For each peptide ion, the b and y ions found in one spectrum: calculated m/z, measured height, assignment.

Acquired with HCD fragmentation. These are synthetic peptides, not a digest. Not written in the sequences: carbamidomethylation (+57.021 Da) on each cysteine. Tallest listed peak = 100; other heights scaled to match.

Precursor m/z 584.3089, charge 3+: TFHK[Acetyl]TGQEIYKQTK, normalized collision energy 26
-----
(147.113 7) = y1;
(248.160 3) = y2;
(249.123 7) = b2;
(376.219 5) = y3;
(386.182 22) = b3;
(390.734 5) = y6++;
(455.256 3) = y7++;
(486.233 20) = b8++;
(504.314 13) = y4;
(547.796 7) = y9++;
(556.288 5) = b4;
(598.320 35) = y10++;
(667.377 50) = y5;
(683.372 67) = y11++;
(751.902 100) = y12++;
(780.461 15) = y6;
(802.907 5) = b13++;
(825.436 5) = y13++;
(842.416 5) = b7;
(909.504 10) = y7;
(971.458 20) = b8;
(1084.542 7) = b9
-----

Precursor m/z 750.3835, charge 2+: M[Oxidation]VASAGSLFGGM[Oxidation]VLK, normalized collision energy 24
-----
(147.113 10) = y1;
(247.111 96) = b2;
(260.197 8) = y2;
(318.148 100) = b3;
(359.265 4) = y3;
(405.180 24) = b4;
(476.217 15) = b5;
(506.301 2) = y4;
(533.239 8) = b6;
(563.322 7) = y5;
(591.813 1) = y12++;
(620.271 5) = b7;
(620.344 36) = y6;
(627.332 6) = y13++;
(733.355 8) = b8;
(767.412 45) = y7;
(880.423 4) = b9;
(880.496 18) = y8;
(937.445 2) = b10;
(967.528 19) = y9;
(994.466 1) = b11;
(1024.550 79) = y10;
(1095.587 40) = y11;
(1141.502 2) = b12;
(1182.619 75) = y12;
(1240.570 4) = b13;
(1253.656 70) = y13;
(1352.724 3) = y14;
(1353.654 4) = b14
-----

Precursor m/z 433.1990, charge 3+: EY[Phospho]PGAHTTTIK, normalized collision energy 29
-----
(147.113 43) = y1;
(260.197 11) = y2;
(350.703 17) = y6++;
(361.245 5) = y3;
(368.129 2) = b6++;
(373.080 11) = b2;
(386.222 5) = y7++;
(414.732 23) = y8++;
(462.292 13) = y4;
(463.259 100) = y9++;
(563.340 32) = y5;
(584.774 6) = y10++;
(700.399 7) = y6;
(771.436 4) = y7;
(828.457 13) = y8
-----

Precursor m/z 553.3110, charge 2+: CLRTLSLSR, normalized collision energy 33
-----
(175.119 100) = y1;
(262.151 10) = y2;
(274.122 18) = b2;
(366.197 6) = b6++;
(375.235 6) = y3;
(416.754 7) = y7++;
(430.223 10) = b3;
(462.267 28) = y4;
(466.255 4) = b8++;
(473.296 4) = y8++;
(575.351 25) = y5;
(644.355 10) = b5;
(676.399 54) = y6;
(731.387 28) = b6;
(844.471 34) = b7;
(931.503 30) = b8
-----

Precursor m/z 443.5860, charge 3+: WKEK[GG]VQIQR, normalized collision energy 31
-----
(175.119 49) = y1;
(303.178 36) = y2;
(315.182 7) = b2;
(343.685 6) = b4++;
(416.262 79) = y3;
(444.224 6) = b3;
(544.320 100) = y4;
(571.836 32) = y8++;
(643.389 41) = y5;
(686.362 8) = b4;
(885.526 6) = y6;
(1014.569 8) = y7
-----

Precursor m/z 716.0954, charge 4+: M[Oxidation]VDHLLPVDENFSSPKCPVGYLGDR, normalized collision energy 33
-----
(175.119 26) = y1;
(230.629 2) = y4++;
(247.111 2) = b2;
(290.146 2) = y2;
(306.644 3) = b5++;
(312.161 26) = y5++;
(347.167 25) = y3;
(362.138 2) = b3;
(363.186 6) = b6++;
(411.713 9) = b7++;
(438.732 3) = y8++;
(460.251 26) = y4;
(461.247 6) = b8++;
(499.197 20) = b4;
(518.748 6) = y9++;
(582.795 5) = y10++;
(612.281 41) = b5;
(623.315 13) = y5;
(631.322 24) = y11++;
(640.303 3) = b11++;
(674.838 7) = y12++;
(680.336 95) = y6;
(713.005 2) = y19+++;
(713.837 5) = b12++;
(718.354 13) = y13++;
(725.365 100) = b6;
(779.405 10) = y7;
(791.888 10) = y14++;
(822.418 2) = b7;
(848.909 9) = y15++;
(849.396 8) = b15++;
(876.457 56) = y8;
(913.431 3) = y16++;
(921.486 13) = b8;
(970.944 11) = y17++;
(993.458 6) = b17++;
(1020.478 3) = y18++;
(1036.488 35) = y9;
(1069.005 2) = y19++;
(1164.583 4) = y10;
(1165.556 8) = b10;
(1261.636 12) = y11;
(1279.599 6) = b11;
(1348.668 2) = y12;
(1435.700 3) = y13;
(1600.731 1) = b14
-----

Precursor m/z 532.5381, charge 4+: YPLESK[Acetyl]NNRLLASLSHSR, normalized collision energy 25
-----
(200.109 5) = y3++;
(243.625 9) = y4++;
(261.123 16) = b2;
(262.151 3) = y2;
(300.167 3) = y5++;
(343.683 10) = y6++;
(399.210 13) = y3;
(486.242 31) = y4;
(492.285 37) = y9++;
(503.250 3) = b4;
(542.301 28) = y14+++;
(585.315 30) = y15+++;
(623.010 100) = y16+++;
(629.333 10) = b10++;
(655.361 100) = y17+++;
(685.875 5) = b11++;
(686.358 12) = y6;
(721.394 18) = b12++;
(757.395 12) = y7;
(764.910 21) = b13++;
(812.948 24) = y14++;
(877.469 5) = y15++
-----

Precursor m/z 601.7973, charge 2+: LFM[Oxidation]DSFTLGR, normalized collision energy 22
-----
(175.119 2) = y1;
(232.140 18) = y2;
(261.160 41) = b2;
(345.224 9) = y3;
(408.195 14) = b3;
(446.272 18) = y4;
(471.721 62) = y8++;
(523.222 9) = b4;
(545.255 71) = y9++;
(593.341 17) = y5;
(610.254 6) = b5;
(680.373 20) = y6;
(757.323 4) = b6;
(795.400 50) = y7;
(858.370 3) = b7;
(942.435 100) = y8;
(971.454 4) = b8;
(1028.476 1) = b9;
(1089.503 6) = y9
-----

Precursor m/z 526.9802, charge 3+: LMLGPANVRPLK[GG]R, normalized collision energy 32
-----
(175.119 3) = y1;
(245.132 10) = b2;
(534.325 1) = y8++;
(582.852 14) = y9++;
(611.362 47) = y10++;
(627.394 3) = y4;
(667.904 100) = y11++;
(733.425 19) = y12++
-----

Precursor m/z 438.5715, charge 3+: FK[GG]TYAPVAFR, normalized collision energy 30
-----
(175.119 19) = y1;
(295.176 62) = y5++;
(322.187 12) = y2;
(390.214 5) = b2;
(393.224 95) = y3;
(411.711 2) = b6++;
(461.245 6) = b7++;
(491.261 6) = b3;
(492.293 64) = y4;
(589.346 100) = y5;
(654.325 11) = b4;
(660.383 5) = y6;
(725.362 40) = b5
-----

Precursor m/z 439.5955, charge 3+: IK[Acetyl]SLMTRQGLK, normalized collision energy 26
-----
(147.113 14) = y1;
(284.197 13) = b2;
(317.218 2) = y3;
(371.229 4) = b3;
(417.237 5) = y7++;
(473.779 7) = y8++;
(484.313 1) = b4;
(517.295 99) = y9++;
(529.295 6) = b9++;
(585.837 1) = b10++;
(601.378 5) = y5;
(602.348 100) = y10++;
(702.426 5) = y6;
(833.466 10) = y7;
(946.550 3) = y8;
(1033.582 2) = y9;
(1057.582 4) = b9
-----

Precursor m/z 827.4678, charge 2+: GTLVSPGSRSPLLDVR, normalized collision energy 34
-----
(175.119 13) = y1;
(272.160 3) = b3;
(274.187 100) = y2;
(389.214 1) = y3;
(598.841 2) = y11++;
(712.435 1) = y6;
(799.467 3) = y7;
(855.468 2) = b9;
(942.500 1) = b10;
(1265.721 1) = b13;
(1380.748 44) = b14;
(1382.775 7) = y13;
(1479.817 1) = b15
-----

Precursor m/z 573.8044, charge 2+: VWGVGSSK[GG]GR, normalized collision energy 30
-----
(175.119 1) = y1;
(232.140 2) = y2;
(286.155 27) = b2;
(343.176 24) = b3;
(353.186 1) = y6++;
(402.720 2) = y7++;
(431.230 3) = y8++;
(442.245 2) = b4;
(474.278 2) = y3;
(524.270 13) = y9++;
(561.310 5) = y4;
(648.342 9) = y5;
(705.364 59) = y6;
(804.432 12) = y7;
(861.454 100) = y8;
(1047.533 5) = y9
-----

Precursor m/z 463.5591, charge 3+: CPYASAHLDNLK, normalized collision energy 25
-----
(147.113 17) = y1;
(258.091 5) = b2;
(260.197 5) = y2;
(370.208 23) = y6++;
(374.240 9) = y3;
(394.163 15) = b7++;
(405.727 8) = y7++;
(421.154 8) = b3;
(449.243 34) = y8++;
(450.705 1) = b8++;
(484.762 61) = y9++;
(489.267 15) = y4;
(492.191 4) = b4;
(508.219 7) = b9++;
(565.240 18) = b10++;
(566.293 100) = y10++;
(602.351 35) = y5;
(614.820 76) = y11++;
(621.782 5) = b11++;
(650.260 6) = b6;
(739.410 10) = y6;
(810.447 5) = y7;
(897.479 11) = y8;
(968.516 12) = y9;
(1131.579 2) = y10
-----